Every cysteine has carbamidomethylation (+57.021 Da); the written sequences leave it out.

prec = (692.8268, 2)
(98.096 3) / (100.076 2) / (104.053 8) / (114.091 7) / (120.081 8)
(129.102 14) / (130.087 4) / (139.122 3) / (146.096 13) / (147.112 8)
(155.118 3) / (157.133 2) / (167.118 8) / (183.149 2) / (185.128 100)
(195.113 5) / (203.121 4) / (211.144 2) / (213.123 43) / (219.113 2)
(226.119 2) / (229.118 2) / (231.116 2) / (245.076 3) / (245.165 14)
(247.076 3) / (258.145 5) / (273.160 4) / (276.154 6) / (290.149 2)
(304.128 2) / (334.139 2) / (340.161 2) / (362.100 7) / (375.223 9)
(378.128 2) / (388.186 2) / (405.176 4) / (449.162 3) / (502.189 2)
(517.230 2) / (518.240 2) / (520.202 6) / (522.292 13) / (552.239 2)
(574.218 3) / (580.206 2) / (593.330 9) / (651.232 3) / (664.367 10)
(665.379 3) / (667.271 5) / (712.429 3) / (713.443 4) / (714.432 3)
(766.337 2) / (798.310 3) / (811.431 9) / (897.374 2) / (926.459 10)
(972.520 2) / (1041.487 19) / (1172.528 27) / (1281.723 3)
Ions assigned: 147.11 = y1 +K; 276.15 = y2 +E; 375.22 = y3 +V; 522.29 = y4 +F; 593.33 = y5 +A; 664.37 = y6 +A; 811.43 = y7 +F; 926.46 = y8 +D; 1041.49 = y9 +D; 1172.53 = y10 +M; 213.12 = b2 +[Acetyl]-AV; 574.22 = b5 +MDD; 129.10 = y1-H2O; 130.09 = y1-NH3; 258.15 = y2-H2O; 195.11 = b2-H2O; 185.13 = a2; 203.12 = VM-CO internal; 219.11 = FA internal; 229.12 = VE internal; 231.12 = VM internal; 247.08 = MD internal; 290.15 = FAA internal; 334.14 = DFA internal; 362.10 = MDD internal; 378.13 = DDF internal; 405.18 = DFAA internal; 104.05 = imm(M); 120.08 = imm(F)
Best hit: [Acetyl]-AVMDDFAAFVEK
Confidence: moderate
Measured neutral mass: 1383.639 Da

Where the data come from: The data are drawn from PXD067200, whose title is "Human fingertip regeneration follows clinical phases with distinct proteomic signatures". The material is from Homo sapiens. Human fingertip amputations were treated with a silicone finger cap with a reservoir from which wound fluid was collected at regular intervals during regeneration. Wound fluid proteomes were profiled by gel-based LC-MS/MS to characterize four clinically defined regeneration phases (coagulation, hypergranulation, proliferation, epithelialization). Each wound fluid sample was separated on a gel and cut into several regions that were measured separately. Recorded for this sample: material: wound fluid; clinical group: fingertip amputation wound; treatment: silicone finger cap. The peptides come from proteins digested with trypsin. For these measurements the instrument was Q Exactive HF.